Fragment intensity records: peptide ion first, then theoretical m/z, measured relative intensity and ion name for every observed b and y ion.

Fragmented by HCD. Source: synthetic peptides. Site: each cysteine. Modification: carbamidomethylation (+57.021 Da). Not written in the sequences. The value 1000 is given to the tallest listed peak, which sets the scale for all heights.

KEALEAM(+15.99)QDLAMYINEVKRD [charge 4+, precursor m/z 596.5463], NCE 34
134.045 140 "y1"
258.145 100 "b2"
259.158 40 "y4++"
286.158 30 "b5++"
290.146 180 "y2"
321.676 70 "b6++"
329.182 120 "b3"
380.701 80 "y6++"
395.194 70 "b7++"
418.241 150 "y3"
437.243 170 "y7++"
442.266 200 "b4"
451.239 30 "y11+++"
459.223 20 "b8++"
516.737 70 "b9++"
517.309 160 "y4"
518.775 400 "y8++"
532.268 50 "y13+++"
571.309 410 "b5"
581.280 40 "y14+++"
584.295 360 "y9++"
619.814 450 "y10++"
642.346 1000 "b6"
646.352 190 "y5"
676.356 200 "y11++"
733.869 180 "y12++"
760.395 590 "y6"
789.381 230 "b7"
797.898 220 "y13++"
871.416 30 "y14++"
873.479 300 "y7"
1032.467 70 "b9"
1036.542 270 "y8"
1167.583 50 "y9"
1238.620 30 "y10"

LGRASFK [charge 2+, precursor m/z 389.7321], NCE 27
147.113 520 "y1"
171.113 20 "b2"
294.181 110 "y2"
327.214 60 "b3"
333.190 60 "y6++"
398.251 20 "b4"
452.250 20 "y4"
485.283 310 "b5"
632.352 1000 "b6"
665.373 270 "y6"

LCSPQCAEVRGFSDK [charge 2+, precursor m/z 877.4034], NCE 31
147.113 122 "y1"
262.140 98 "y2"
274.122 293 "b2"
349.172 146 "y3"
361.154 195 "b3"
553.262 98 "y5"
586.265 24 "b5"
648.804 49 "y11++"
697.330 1000 "y12++"
709.363 122 "y6"
740.846 732 "y13++"
804.351 49 "b14++"
808.431 171 "y7"
817.333 24 "b7"
820.861 219 "y14++"
937.474 146 "y8"
1008.511 171 "y9"
1168.542 293 "y10"
1201.545 24 "b10"
1296.600 73 "y11"
1393.653 390 "y12"
1405.635 24 "b12"
1480.685 268 "y13"
1607.694 49 "b14"

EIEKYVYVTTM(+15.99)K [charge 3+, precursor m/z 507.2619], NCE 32
147.113 40 "y1"
243.134 40 "b2"
248.625 30 "y4++"
294.148 230 "y2"
298.160 30 "y5++"
372.177 10 "b3"
395.196 280 "y3"
496.244 1000 "y4"
500.271 30 "b4"
574.805 20 "y9++"
595.312 450 "y5"
639.326 20 "y10++"
663.335 90 "b5"
758.375 290 "y6"
762.403 140 "b6"
857.444 30 "y7"
925.467 60 "b7"
1020.507 50 "y8"

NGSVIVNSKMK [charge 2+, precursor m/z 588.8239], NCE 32
147.113 250 "y1"
172.072 290 "b2"
259.104 220 "b3"
278.153 70 "y2"
358.172 90 "b4"
410.241 40 "y7++"
493.280 80 "y4"
531.802 90 "y10++"
607.323 280 "y5"
706.392 710 "y6"
819.476 1000 "y7"
918.544 400 "y8"
1005.576 90 "y9"

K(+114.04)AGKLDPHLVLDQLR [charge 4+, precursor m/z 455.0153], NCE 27
175.119 40 "y1"
288.203 60 "y2"
314.182 40 "b2"
321.179 20 "b8+++"
322.690 30 "y5++"
358.873 30 "b9+++"
364.208 220 "b6++"
371.204 10 "b3"
391.896 10 "b10+++"
416.262 140 "y3"
481.264 170 "b8++"
497.296 170 "y8++"
499.299 20 "b4"
501.960 10 "y13+++"
525.639 10 "y14+++"
531.289 260 "y4"
537.806 120 "b9++"
545.822 1000 "y9++"
587.341 130 "b10++"
603.336 20 "y10++"
644.373 460 "y5"
659.878 30 "y11++"
727.410 30 "b6"
743.441 270 "y6"
752.436 30 "y13++"
787.954 20 "y14++"
856.525 250 "y7"
993.584 10 "y8"

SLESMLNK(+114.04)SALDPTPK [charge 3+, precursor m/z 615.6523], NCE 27
147.113 130 "y1"
201.123 940 "b2"
244.166 420 "y2"
330.166 160 "b3"
345.213 40 "y3"
417.198 70 "b4"
442.266 970 "y4"
535.796 100 "y9++"
548.238 50 "b5"
557.293 310 "y5"
592.817 170 "y10++"
649.359 220 "y11++"
661.323 30 "b6"
670.377 370 "y6"
714.879 170 "y12++"
741.414 430 "y7"
758.395 620 "y13++"
775.365 100 "b7"
822.917 1000 "y14++"
828.446 820 "y8"
1070.584 140 "y9"
1184.627 150 "y10"
1297.711 50 "y11"